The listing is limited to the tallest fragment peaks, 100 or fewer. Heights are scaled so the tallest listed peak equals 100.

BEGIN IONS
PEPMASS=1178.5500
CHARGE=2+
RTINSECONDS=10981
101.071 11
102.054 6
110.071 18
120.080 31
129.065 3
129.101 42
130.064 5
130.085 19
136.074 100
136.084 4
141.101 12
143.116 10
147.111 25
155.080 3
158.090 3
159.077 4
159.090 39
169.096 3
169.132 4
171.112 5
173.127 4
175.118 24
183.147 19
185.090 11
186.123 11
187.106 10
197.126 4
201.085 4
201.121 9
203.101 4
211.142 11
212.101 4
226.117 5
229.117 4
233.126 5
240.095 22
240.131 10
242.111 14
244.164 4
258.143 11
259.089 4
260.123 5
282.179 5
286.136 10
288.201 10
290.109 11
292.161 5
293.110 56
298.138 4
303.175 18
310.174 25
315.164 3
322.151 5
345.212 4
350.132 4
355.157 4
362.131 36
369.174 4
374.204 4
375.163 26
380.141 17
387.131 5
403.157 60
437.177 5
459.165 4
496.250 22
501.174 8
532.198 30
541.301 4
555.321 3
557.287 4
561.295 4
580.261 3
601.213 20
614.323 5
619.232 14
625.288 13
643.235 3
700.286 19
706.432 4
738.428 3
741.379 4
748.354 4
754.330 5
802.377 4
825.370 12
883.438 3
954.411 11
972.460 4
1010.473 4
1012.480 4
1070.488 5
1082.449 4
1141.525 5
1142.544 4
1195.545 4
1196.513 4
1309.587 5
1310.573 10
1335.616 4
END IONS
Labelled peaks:
- 147.111: y1+ +K
- 310.174: y2+ +Y
- 496.250: y3+ +W
- 625.288: y4+ +E
- 754.330: y5+ +E
- 825.370: y6+ +A
- 954.411: y7+ +E
- 1082.449: y8+ +Q
- 1195.545: y9+ +L
- 1309.587: y10+ +N
- 883.438: y15++
- 129.101: y1-H2O+
- 130.085: y1-NH3+
- 292.161: y2-H2O+
- 240.131: SVA-H2O internal
- 258.143: SVA internal
- 362.131: YES-H2O internal
- 380.141: YES internal
- 459.165: EAEE internal
- 101.071: immonium Q
- 102.054: immonium E
- 136.074: immonium Y
- 159.090: immonium W
Proposed sequence: [Acetyl]-QQYESVAAKNLQEAEEWYK
ID confidence: 80%
Runners-up: QQYESVAAK[Acetyl]NLQEAEEWYK (prob. 10%)
From protein: Vimentin (VIM, P08670)
Location: 274-292
Neutral mass: 2355.085 Da

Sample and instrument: The material is from Homo sapiens. Sample details: strain: HUVEC (primary human umbilical vein endothelial cells); material: endothelial cells; treatment: interleukin 1-beta; extract: nuclear protein fraction; method: label-free DDA, Q Exactive. Proteins were digested with trypsin. Fragmentation method: HCD.